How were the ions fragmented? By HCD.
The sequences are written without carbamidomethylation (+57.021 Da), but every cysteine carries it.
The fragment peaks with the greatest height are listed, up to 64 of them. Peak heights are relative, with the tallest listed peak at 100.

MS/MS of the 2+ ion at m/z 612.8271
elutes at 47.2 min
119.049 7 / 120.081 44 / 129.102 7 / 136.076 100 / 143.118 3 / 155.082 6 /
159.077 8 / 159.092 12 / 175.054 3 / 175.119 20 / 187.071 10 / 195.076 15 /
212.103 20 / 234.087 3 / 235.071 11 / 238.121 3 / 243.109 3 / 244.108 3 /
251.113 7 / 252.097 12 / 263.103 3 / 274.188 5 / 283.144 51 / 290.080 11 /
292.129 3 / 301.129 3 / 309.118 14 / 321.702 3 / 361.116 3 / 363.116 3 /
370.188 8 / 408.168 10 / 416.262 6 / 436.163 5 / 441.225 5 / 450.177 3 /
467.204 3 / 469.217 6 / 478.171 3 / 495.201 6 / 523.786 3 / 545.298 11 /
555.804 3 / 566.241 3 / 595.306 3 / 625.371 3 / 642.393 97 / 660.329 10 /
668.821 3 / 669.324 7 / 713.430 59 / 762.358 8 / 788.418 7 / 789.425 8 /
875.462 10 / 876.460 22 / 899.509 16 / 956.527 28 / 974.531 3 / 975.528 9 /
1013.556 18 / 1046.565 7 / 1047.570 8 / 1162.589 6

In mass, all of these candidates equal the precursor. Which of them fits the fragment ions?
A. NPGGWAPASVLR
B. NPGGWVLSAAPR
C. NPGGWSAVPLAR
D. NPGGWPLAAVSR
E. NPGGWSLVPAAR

A; NPGGWAPASVLR. Matching the b and y ions to the spectrum gives 9 for A, 7 for B, 7 for C, 7 for D and 7 for E.

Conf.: 99%
Fragment annotation:
155.08  int(PG)
159.08  int(AS)
159.09  immonium W
175.12  y1+
195.08  b2-NH3+
212.10  b2+
244.11  int(GW)
251.11  b3-H2O+
252.10  b3-NH3+
301.13  int(GGW)
309.12  b4-NH3+
321.70  y6++
469.22  int(PGGWA)
495.20  b5-NH3+
555.80  y11++
566.24  b6-NH3+
625.37  y6-NH3+
642.39  y6+
713.43  y7+
899.51  y8+
956.53  y9+
1013.56  y10+